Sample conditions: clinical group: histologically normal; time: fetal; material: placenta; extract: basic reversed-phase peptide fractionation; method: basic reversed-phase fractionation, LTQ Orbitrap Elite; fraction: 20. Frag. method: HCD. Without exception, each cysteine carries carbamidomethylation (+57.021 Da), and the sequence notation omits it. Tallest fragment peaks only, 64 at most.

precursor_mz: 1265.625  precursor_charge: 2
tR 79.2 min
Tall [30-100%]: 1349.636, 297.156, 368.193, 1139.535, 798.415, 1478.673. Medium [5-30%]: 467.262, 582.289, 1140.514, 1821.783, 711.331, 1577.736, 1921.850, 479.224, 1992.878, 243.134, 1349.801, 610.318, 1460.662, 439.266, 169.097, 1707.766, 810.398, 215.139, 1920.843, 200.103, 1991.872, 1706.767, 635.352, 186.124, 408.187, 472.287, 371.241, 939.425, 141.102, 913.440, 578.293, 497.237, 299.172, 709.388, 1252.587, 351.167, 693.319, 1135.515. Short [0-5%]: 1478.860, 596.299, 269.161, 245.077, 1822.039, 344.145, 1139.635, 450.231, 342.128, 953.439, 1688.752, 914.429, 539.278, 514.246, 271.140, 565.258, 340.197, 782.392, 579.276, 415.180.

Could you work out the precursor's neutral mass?
A neutral mass of 2529.235 Da follows from (m/z − 1.00728) × 2.

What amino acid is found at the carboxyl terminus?
V, valine.

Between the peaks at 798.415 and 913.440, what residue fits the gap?
The spacing comes out at 115.025. That corresponds to aspartate (D), residue mass 115.027.

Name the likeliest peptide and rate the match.
IEPAQAVDEVEPLPEDYYTRPV, probability 99%

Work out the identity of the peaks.
215.14 [y2+], 243.13 [b2+], 371.24 [y3+], 472.29 [y4+], 539.28 [b5+], 610.32 [b6+], 635.35 [y5+], 709.39 [b7+], 798.42 [y6+], 913.44 [y7+], 1139.54 [y9+]

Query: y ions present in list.
y2, y3, y4, y5, y6, y7 and y9.

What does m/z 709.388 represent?
m/z 709.388 is identified as b7+, representing the first 7 residues (IEPAQAV), charge 1+.